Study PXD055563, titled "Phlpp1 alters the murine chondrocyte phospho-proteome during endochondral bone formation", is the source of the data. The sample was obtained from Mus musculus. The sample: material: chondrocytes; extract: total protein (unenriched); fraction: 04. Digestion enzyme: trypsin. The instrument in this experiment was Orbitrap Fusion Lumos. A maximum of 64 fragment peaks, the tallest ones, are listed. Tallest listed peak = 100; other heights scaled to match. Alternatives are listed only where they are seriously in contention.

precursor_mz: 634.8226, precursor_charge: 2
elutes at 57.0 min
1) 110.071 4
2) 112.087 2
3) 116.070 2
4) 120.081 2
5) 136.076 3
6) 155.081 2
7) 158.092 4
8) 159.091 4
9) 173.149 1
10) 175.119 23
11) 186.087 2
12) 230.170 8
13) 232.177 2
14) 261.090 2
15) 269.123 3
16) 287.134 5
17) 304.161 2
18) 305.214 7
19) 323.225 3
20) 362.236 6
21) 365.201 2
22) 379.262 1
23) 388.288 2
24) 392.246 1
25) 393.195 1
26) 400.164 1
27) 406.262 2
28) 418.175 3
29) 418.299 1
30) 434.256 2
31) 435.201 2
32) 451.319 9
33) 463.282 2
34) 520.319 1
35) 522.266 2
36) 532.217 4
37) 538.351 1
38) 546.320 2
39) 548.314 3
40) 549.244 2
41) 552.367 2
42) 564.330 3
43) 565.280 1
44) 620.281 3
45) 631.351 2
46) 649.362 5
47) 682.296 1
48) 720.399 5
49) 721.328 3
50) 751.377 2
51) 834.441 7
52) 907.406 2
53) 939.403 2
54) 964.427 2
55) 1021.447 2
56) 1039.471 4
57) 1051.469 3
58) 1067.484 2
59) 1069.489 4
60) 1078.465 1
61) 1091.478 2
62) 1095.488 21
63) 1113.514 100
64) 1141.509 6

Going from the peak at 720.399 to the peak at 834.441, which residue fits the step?
A residue mass of 114.043, that of asparagine (N), matches the observed gap of 114.042.

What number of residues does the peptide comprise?
It has 8 residues.

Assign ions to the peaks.
175.119: y1 +R, 304.161: y2 +E, 435.201: y3 +M, 549.244: y4 +N, 620.281: y5 +A, 721.328: y6 +T, 907.406: y7 +W, 362.236: b1 +(+304.21)-G, 548.314: b2 +W, 649.362: b3 +T, 720.399: b4 +A, 834.441: b5 +N, 158.092: y1-NH3, 287.134: y2-NH3, 418.175: y3-NH3, 532.217: y4-NH3, 631.351: b3-H2O, 520.319: a2, 112.087: imm(R-NH3), 159.091: imm(W), 305.214: intact tag

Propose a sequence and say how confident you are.
(+304.21)-GWTANMER - very high, 99%

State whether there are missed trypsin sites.
None present.

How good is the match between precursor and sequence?
Taking 634.8225 as the calculated m/z, the error equals +0.2 ppm.